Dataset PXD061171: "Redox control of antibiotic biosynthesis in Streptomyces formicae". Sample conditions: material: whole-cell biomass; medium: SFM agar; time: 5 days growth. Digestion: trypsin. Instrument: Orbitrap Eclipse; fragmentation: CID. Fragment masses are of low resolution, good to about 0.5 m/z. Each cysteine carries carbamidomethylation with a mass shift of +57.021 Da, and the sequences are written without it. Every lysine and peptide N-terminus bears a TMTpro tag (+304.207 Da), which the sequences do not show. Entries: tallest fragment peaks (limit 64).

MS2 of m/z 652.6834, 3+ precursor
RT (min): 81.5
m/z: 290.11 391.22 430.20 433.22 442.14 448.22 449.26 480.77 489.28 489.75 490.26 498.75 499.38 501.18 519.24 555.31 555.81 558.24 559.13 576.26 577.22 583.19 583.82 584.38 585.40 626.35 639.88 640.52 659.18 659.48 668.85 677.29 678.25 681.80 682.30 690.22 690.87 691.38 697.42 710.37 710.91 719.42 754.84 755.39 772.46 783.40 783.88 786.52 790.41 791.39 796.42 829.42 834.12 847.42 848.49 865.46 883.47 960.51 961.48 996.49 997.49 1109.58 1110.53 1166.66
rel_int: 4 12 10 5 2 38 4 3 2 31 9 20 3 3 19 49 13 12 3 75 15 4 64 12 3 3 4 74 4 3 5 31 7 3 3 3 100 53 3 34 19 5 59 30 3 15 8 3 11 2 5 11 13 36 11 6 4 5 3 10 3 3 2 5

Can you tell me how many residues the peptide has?
Number of residues: 16.

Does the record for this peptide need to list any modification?
Negative.

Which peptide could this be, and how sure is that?
NYDVSLLGITGAGTDR
Match probability: 99%

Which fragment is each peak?
b10++ (690.87), y6 (576.26), b9++ (640.52), b8++ (583.82), b12++ (754.84), b7++ (555.31), y4 (448.22), y9 (847.42), b11-H2O++ (710.37), y7 (677.29), b6++ (498.75), y5 (519.24), b13++ (783.40), y6 M+1 (577.22), b14++ (834.12), y6-H2O (558.24), y3 (391.22), y8 (790.41), y9 M+1 (848.49), y9-H2O (829.42), y4-H2O (430.20), b6 (996.49), y7 M+1 (678.25), b5-H2O (865.46), b4 (796.42), y10 (960.51), b11++ (719.42), b8 (1166.66), b5 (883.47), y2 (290.11), y4 M+1 (449.26), b7 (1109.58), y10++ (480.77), y5-H2O (501.18), b3 (697.42), y10 M+1 (961.48), b6 M+1 (997.49), y6-H2O M+1 (559.13), b7 M+1 (1110.53), y8 M+1 (791.39)